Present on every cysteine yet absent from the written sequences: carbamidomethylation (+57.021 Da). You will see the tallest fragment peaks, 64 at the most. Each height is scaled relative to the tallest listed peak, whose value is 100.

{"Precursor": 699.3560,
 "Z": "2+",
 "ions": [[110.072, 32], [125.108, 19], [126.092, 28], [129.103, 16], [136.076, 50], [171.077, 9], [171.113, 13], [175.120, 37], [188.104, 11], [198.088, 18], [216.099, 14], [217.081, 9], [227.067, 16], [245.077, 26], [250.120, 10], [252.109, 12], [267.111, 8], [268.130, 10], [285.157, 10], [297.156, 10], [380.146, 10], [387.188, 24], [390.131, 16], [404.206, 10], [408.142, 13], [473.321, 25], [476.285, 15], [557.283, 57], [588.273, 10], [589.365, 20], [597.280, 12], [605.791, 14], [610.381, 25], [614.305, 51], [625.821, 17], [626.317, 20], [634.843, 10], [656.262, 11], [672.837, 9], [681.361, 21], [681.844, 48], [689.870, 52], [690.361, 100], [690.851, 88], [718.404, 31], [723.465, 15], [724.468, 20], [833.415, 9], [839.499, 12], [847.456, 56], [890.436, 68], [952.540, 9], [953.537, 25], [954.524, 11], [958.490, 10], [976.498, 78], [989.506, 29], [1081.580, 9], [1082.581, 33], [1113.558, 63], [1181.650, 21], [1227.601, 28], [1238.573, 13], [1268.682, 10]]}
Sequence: (+42.01)-KNHEEEISTLR (0.90)
Chemical formula: C58H96N18O22
Theoretical neutral mass: 1396.6947 Da
Share of listed intensity explained: 33%
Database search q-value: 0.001
Protein: Keratin, type I cytoskeletal 19 (KRT19, P08727)
Position in protein: 216-226
Order not shown by the fragments: S8-L10
Annotation:
imm(H) 110.072
b(1) 171.113
y(1) 175.120
internal NH 252.109
internal HE 267.111
b(2)-NH3 268.130
b(2) 285.157
b(3)-H2O 404.206
y(4) 476.285
y(9)²⁺ 557.283
y(5) 589.365
y(10)-NH3²⁺ 605.791
y(10)²⁺ 614.305
y(7) 847.456
y(8)-H2O 958.490
y(8) 976.498
y(9) 1113.558
y(10) 1227.601

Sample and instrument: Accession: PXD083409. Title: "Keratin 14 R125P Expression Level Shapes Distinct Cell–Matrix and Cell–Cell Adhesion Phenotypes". organism=Homo sapiens. Sample conditions: material: integrin adhesion complexes from keratinocytes; time: 72 h culture; extract: DTBP-crosslinked integrin adhesion complex isolation, in-gel trypsin digestion. Enzyme: trypsin. Tandem mass spectra were obtained on Q Exactive HF.